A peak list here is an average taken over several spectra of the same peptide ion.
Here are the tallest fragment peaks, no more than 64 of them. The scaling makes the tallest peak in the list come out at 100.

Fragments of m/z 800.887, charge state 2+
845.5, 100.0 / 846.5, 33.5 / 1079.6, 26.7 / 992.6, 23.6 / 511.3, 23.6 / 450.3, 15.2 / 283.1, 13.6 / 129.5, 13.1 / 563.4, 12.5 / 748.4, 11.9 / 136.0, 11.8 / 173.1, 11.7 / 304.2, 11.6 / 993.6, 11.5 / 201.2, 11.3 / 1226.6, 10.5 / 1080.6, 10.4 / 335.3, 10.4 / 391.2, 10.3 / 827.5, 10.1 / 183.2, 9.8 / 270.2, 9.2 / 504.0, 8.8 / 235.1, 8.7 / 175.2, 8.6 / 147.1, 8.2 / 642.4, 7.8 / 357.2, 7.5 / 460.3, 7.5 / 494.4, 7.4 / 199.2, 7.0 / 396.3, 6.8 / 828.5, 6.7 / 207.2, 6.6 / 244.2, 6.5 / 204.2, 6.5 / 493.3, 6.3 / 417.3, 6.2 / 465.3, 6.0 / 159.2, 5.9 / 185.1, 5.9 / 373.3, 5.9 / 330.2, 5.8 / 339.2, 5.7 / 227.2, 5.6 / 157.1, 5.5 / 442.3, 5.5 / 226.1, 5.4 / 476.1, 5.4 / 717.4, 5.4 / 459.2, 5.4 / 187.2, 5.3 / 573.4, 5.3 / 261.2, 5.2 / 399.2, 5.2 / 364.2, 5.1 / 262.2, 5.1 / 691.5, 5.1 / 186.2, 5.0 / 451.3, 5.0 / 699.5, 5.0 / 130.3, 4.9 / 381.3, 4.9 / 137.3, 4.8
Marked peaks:
147.1  y1
173.1  a2
183.2  b2-H2O
187.2  y2-NH3
201.2  b2
204.2  y2
270.2  b3-H2O
335.3  y3
357.2  b4-H2O
450.3  y4
451.3  y4 isotope
494.4  a5
563.4  y5
691.5  y6
748.4  y7
827.5  y8-H2O
845.5  y8
846.5  y8 isotope
992.6  y9
993.6  y9 isotope
1079.6  y10
1080.6  y10 isotope
1226.6  y11
Peptide: ISSSFSFPGQLDMGK - 99%
Theoretical neutral mass: 1599.7603 Da | Matched intensity: 55% | Order not fixed by the main ion series: I1-S2

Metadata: This sample is of Zea mays origin. Spectra were acquired by HCD fragmentation. MS2 resolution: low (0.5 m/z tolerance).